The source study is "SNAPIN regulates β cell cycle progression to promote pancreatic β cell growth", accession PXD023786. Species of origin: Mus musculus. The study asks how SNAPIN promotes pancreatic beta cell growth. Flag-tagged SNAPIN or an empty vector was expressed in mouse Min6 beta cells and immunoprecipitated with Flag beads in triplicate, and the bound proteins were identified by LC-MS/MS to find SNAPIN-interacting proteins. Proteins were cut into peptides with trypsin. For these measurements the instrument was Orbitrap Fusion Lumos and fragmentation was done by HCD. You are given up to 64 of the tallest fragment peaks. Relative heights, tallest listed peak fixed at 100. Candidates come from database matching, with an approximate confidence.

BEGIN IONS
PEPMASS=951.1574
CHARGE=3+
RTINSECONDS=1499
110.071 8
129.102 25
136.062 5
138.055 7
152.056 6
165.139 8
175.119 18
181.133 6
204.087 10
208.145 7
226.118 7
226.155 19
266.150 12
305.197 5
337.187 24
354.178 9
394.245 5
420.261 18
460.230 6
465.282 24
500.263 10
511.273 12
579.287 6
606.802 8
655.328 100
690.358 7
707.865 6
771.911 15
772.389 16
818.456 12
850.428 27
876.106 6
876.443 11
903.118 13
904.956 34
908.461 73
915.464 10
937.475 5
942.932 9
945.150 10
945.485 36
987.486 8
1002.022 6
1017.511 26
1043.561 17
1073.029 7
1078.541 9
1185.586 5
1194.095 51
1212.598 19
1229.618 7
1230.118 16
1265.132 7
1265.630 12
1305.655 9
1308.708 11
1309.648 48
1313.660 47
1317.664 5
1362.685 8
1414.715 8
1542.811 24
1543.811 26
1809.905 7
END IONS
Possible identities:
1. KPPAAPQQPQPPAPHPPQHPQNQAHR (99%)
Modifications: none | Monoisotopic mass: 2850.4539 Da | Precursor error: -1.2 ppm | Share of listed intensity explained: 82% | Bond coverage: 14 of 25 | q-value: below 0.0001 | Source protein: Cytoskeleton-associated protein 4 (Ckap4, Q8BMK4) | Taxon: Mus musculus | Precursor neutral mass: 2850.450 Da
Fragment assignments:
- Imm-H, 110.071
- y1, 175.119
- b2-H2O, 208.145
- internal PQ, 226.118
- b2, 226.155
- internal PPA, 266.150
- b3-H2O, 305.197
- b7-NH3(2+), 337.187
- internal PQQ, 354.178
- b4, 394.245
- internal HPPQ, 460.230
- b5, 465.282
- internal PPAPH, 500.263
- y4, 511.273
- internal PQQPQ, 579.287
- y10(2+), 606.802
- y11(2+), 655.328
- b15(2+), 771.911
- y13(2+), 772.389
- b8, 818.456
- y7, 850.428
- y24(3+), 876.106
- y24(3+) isotope, 876.443
- y16(2+), 904.956
- y25(3+), 908.461
- precursor-H2O(3+), 945.150
- precursor-NH3(3+), 945.485
- y8, 987.486
- y18(2+), 1017.511
- b10, 1043.561
- y19-NH3(2+), 1073.029
- y21-NH3(2+), 1185.586
- y21(2+), 1194.095
- y10, 1212.598
- y22(2+), 1229.618
- y22(2+) isotope, 1230.118
- y23(2+), 1265.132
- y23(2+) isotope, 1265.630
- b13, 1308.708
- y11, 1309.648
- y24(2+), 1313.660
- b15, 1542.811
- b15 isotope, 1543.811